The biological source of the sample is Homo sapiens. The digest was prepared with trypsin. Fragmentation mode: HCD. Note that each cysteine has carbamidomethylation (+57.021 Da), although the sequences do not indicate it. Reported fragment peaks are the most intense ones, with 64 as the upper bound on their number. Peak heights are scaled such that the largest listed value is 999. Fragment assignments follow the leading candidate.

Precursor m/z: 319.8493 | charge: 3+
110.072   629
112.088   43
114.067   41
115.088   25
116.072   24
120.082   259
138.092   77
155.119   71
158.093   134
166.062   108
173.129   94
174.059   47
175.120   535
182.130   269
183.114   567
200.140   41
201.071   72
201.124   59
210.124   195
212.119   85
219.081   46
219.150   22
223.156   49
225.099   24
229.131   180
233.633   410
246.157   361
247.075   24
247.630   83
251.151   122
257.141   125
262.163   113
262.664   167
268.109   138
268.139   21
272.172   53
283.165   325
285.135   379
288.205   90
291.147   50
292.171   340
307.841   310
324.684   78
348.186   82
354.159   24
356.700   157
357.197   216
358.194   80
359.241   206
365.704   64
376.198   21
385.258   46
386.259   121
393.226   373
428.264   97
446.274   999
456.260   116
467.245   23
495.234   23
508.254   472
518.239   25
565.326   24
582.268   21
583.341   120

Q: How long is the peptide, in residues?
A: It contains 8 residues.

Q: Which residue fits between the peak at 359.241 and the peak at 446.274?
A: Observed difference: 87.033. Matching residue: serine (S). Residue mass: 87.032.

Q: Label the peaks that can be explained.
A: 175.120 [y_1 +R]; 246.157 [y_2 +A]; 359.241 [y_3 +L]; 446.274 [y_4 +S]; 292.171 [y_5^2 +H]; 365.704 [y_6^2 +F]; 158.093 [y_1-17]; 229.131 [y_2-17]; 428.264 [y_4-18]; 565.326 [y_5-18]; 283.165 [y_5-18^2]; 356.700 [y_6-18^2]; 210.124 [b_2-18]; 357.197 [b_3-18]; 495.234 [b_4-17]; 247.630 [b_4-18^2]; 582.268 [b_5-17]; 291.147 [b_5-18^2]; 200.140 [a_2]; 173.129 [int SL-28]; 183.114 [int SL-18]; 201.124 [int SL]; 225.099 [int HS]; 257.141 [int FH-28]; 285.135 [int FH]; 110.072 [immonium H]; 112.088 [immonium R-17]; 120.082 [immonium F]

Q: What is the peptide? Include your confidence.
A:
1) QVFHSLAR, 99%

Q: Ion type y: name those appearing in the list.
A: y1, y2, y3, y4, y5 and y6.

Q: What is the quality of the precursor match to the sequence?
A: The theoretical m/z is 319.8470, which gives an error of +7.2 ppm.

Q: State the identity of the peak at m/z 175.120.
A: m/z 175.120: y_1, the last residue (R), charge 1+.

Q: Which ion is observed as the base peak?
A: You are looking at y_4 at m/z 446.274, which corresponds to the last 4 residues (SLAR), charge 1+.